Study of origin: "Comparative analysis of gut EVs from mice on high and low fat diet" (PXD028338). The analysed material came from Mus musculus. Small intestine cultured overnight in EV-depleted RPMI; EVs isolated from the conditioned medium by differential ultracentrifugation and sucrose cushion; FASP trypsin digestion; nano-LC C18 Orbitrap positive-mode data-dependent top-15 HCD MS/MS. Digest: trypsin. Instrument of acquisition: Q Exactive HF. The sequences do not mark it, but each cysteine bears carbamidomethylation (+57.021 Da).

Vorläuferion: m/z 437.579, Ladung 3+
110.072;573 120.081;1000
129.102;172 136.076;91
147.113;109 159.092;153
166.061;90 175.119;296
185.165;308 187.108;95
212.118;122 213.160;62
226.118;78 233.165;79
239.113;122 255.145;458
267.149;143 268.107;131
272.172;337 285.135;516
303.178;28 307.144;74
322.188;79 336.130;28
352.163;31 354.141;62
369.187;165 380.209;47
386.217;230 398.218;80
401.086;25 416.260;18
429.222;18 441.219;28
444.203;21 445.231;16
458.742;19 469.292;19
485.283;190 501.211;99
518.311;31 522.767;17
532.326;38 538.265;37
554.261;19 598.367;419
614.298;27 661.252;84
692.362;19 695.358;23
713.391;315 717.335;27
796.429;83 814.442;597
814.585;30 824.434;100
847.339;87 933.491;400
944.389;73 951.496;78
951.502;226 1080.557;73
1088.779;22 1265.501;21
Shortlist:
- VLFHTDLVNPR (99%)
Modifications: none; Matched intensity: 74%; Bonds covered: 9 of 10; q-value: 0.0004; Order taken from the database: V1-L2
Fragment ions:
110.072;573[H immonium] 120.081;1000[F immonium]
129.102;172[n/a] 136.076;91[n/a]
147.113;109[n/a] 159.092;153[n/a]
166.061;90[n/a] 175.119;296[y1]
185.165;308[a2] 187.108;95[n/a]
212.118;122[n/a] 213.160;62[b2]
226.118;78[n/a] 233.165;79[n/a]
239.113;122[internal-HT] 255.145;458[y2-NH3]
267.149;143[n/a] 268.107;131[n/a]
272.172;337[y2] 285.135;516[internal-FH]
303.178;28[n/a] 307.144;74[n/a]
322.188;79[n/a] 336.130;28[internal-HTD-H2O]
352.163;31[n/a] 354.141;62[internal-HTD]
369.187;165[y3-NH3] 380.209;47[n/a]
386.217;230[y3] 398.218;80[internal-LFH]
401.086;25[n/a] 416.260;18[n/a]
429.222;18[n/a] 441.219;28[n/a]
444.203;21[n/a] 445.231;16[n/a]
458.742;19[n/a] 469.292;19[n/a]
485.283;190[y4] 501.211;99[internal-FHTD]
518.311;31[n/a] 522.767;17[n/a]
532.326;38[n/a] 538.265;37[n/a]
554.261;19[n/a] 598.367;419[y5]
614.298;27[n/a] 661.252;84[n/a]
692.362;19[n/a] 695.358;23[b6-H2O]
713.391;315[y6] 717.335;27[n/a]
796.429;83[y7-H2O] 814.442;597[y7]
814.585;30[n/a] 824.434;100[n/a]
847.339;87[n/a] 933.491;400[y8-H2O]
944.389;73[n/a] 951.496;78[n/a]
951.502;226[y8] 1080.557;73[y9-H2O]
1088.779;22[n/a] 1265.501;21[n/a]